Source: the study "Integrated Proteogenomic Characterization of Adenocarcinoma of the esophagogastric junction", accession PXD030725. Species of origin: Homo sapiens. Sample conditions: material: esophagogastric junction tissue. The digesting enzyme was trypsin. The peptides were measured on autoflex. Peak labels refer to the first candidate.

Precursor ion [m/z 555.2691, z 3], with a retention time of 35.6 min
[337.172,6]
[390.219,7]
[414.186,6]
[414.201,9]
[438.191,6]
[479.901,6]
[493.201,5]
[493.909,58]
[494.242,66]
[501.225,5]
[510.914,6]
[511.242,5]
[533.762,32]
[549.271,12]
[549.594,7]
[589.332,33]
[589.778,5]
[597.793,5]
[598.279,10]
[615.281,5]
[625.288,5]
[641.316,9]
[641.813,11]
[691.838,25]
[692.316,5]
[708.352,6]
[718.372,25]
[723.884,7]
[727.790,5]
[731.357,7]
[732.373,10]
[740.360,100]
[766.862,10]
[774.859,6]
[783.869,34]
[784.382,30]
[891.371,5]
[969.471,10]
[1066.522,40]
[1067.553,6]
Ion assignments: y5+ 589.33, y6+ +E 718.37, y9+ +GGH 969.47, y10+ +P 1066.52, y10++ 533.76, y11++ +Q 597.79, y12++ +S 641.32, y13++ +T 691.84, y14++ +P 740.36, y14+++ 493.91, y15++ +S 783.87, b6+ 598.28, y14-H2O++ 731.36, y15-H2O++ 774.86, precursor-H2O+++ 549.27, precursor-NH3+++ 549.59, y14+++ M+1 494.24, y12++ M+1 641.81
Matches:
1) PSPTSQPGGHESLVDR, 99%
Chemical formula: C69H110N22O26; Share of listed intensity explained: 75%; Bonds covered: 9 of 15; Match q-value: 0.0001; Protein match: Valine--tRNA ligase (VARS1, P26640); Protein's organism: Homo sapiens; Termini: one end was not made by the enzyme; Order taken from the database: G8-H10, S12-R16